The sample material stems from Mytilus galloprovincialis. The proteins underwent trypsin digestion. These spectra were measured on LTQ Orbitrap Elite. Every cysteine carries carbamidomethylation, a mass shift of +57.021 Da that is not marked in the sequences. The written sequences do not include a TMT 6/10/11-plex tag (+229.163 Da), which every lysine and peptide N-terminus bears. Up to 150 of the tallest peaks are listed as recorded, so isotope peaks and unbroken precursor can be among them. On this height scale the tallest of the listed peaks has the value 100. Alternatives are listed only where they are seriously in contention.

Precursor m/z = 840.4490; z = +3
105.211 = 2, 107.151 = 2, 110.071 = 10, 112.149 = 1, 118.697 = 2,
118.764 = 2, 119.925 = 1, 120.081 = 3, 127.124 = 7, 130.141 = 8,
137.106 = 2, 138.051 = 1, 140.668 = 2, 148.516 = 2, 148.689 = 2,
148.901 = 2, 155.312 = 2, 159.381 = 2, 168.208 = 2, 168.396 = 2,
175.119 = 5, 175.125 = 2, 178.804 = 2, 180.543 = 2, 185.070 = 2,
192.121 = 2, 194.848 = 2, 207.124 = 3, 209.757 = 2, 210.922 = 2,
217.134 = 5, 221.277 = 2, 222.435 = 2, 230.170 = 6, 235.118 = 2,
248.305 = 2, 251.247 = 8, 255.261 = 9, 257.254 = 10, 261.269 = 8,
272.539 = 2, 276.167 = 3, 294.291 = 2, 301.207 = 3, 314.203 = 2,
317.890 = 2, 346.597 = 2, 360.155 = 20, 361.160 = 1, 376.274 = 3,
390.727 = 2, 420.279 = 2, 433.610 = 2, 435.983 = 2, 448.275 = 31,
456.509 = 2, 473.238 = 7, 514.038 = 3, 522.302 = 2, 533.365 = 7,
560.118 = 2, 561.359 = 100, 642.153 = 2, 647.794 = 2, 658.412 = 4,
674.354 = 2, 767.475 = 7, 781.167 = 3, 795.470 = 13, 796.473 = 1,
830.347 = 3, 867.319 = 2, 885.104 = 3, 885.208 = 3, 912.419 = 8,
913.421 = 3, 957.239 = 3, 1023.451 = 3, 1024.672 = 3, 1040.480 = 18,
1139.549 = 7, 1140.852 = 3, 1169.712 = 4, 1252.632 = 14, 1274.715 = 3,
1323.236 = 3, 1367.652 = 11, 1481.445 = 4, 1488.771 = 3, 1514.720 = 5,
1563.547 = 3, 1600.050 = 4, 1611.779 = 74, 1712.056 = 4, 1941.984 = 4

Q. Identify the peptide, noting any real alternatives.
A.
* AFIPHIPFDLVQCETVFTR	99%

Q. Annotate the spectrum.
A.
* 561.359 = b3
* 1611.779 = y13
* 448.275 = b2
* 360.155 = int PFD
* 1040.480 = y8
* 1252.632 = y10
* 795.470 = b5
* 1367.652 = y11
* 110.071 = imm. H
* 912.419 = y7
* 130.141 = tag reporter
* 473.238 = int IPFD
* 1139.549 = y9
* 127.124 = tag reporter
* 767.475 = a5
* 533.365 = a3
* 230.170 = whole tag
* 175.119 = y1
* 1514.720 = y12
* 658.412 = b4
* 301.207 = b1
* 207.124 = int PH-CO
* 120.081 = imm. F
* 1023.451 = y8-NH3
* 276.167 = y2
* 913.421 = y7+i
* 522.302 = y4
* 235.118 = int PH
* 420.279 = a2
* 796.473 = b5+i
* 361.160 = int PFD+i